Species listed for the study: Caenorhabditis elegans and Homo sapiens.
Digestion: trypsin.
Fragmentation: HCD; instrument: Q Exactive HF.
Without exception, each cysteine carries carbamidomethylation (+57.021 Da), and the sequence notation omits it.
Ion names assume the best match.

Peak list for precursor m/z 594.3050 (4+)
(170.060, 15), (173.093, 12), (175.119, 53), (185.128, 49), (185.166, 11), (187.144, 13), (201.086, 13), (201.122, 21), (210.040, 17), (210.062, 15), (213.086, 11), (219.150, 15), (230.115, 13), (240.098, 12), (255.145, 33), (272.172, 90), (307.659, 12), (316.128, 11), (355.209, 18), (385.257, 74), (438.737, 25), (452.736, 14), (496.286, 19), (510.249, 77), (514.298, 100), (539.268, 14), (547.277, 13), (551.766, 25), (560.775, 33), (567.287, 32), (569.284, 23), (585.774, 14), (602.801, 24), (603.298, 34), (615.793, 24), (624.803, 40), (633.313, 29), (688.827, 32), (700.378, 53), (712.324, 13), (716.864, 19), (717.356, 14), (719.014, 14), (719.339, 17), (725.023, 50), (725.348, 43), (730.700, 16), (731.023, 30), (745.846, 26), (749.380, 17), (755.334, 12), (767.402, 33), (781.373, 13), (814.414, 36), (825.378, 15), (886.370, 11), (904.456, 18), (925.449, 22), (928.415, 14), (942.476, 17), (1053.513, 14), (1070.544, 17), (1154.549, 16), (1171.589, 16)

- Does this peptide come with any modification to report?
  Negative.

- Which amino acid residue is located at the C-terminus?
  Arginine, i.e. R.

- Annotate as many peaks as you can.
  [(175.12, "y1"), (272.17, "y2"), (385.26, "y3"), (514.30, "y4"), (700.38, "y5"), (814.41, "y6"), (942.48, "y7"), (1070.54, "y8"), (1171.59, "y9"), (730.70, "y18(3+)"), (185.13, "b2"), (716.86, "b13(2+)"), (255.15, "y2-NH3"), (496.29, "y4-H2O"), (925.45, "y7-NH3"), (1053.51, "y8-NH3"), (1154.55, "y9-NH3"), (355.21, "internal PTR"), (567.29, "internal PTRPD")]

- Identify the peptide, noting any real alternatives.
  {"LAPTRPDLSHDTQQNWEIPR": "99%"}

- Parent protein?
  Tyrosine protein-kinase src-1 (src-1, G5EE56, Caenorhabditis elegans), residues 240 to 259.

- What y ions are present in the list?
  y1, y2, y3, y4, y5, y6, y7, y8, y9 and y18.

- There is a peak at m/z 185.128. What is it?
  The peak at m/z 185.128 comes from b2, that is, the first 2 residues (LA), charge 1+.

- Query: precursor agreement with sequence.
  The m/z should be 594.3029 in theory, so the error is +3.5 ppm.